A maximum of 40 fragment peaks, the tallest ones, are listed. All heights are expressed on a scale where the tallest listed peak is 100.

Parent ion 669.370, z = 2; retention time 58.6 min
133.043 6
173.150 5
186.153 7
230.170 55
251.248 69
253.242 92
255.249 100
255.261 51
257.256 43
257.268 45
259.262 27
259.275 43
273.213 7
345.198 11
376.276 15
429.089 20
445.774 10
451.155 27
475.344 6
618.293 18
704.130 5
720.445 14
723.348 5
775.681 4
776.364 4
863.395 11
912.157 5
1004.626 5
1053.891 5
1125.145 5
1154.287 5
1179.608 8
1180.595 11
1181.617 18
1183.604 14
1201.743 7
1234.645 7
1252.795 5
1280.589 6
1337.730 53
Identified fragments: 376.276 (y1 +K[TMT6plex]); 475.344 (y2 +V); 720.445 (y5 +GTS); 345.198 (b1 +[TMT6plex]-D); 618.293 (b4 +TGD); 776.364 (b6 +GT); 863.395 (b7 +S); 1337.730 (precursor); 230.170 (whole tag)
Possible sequences:
1. [TMT6plex]-DTGDGTSVK[TMT6plex]	0.90
PTMs: a TMT 6/10/11-plex tag on the N-terminus and a TMT 6/10/11-plex tag on K9; Monoisotopic mass: 1336.7240 Da; Intensity explained: 22%; Backbone bonds with an ion: 5 of 8; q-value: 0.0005; Protein match: U4/U6 small nuclear ribonucleoprotein Prp3 (A0A3Q2DYC9); Position in protein: 109-117; Species: Cyprinodon variegatus; Measured neutral mass: 1336.725 Da; Residues whose order the peaks leave open: T2-D4, G5-T6

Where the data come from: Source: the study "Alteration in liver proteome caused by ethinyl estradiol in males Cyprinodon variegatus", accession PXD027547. Species: Cyprinodon variegatus. The sample: run type: fraction series; material: liver; sex: male; TMT mix: 5 ethinyl estradiol 100 ng/L pools and 5 solvent control (DMSO) pools; time: 7 days exposure. For digestion, trypsin was used. The instrument used was LTQ Orbitrap Elite.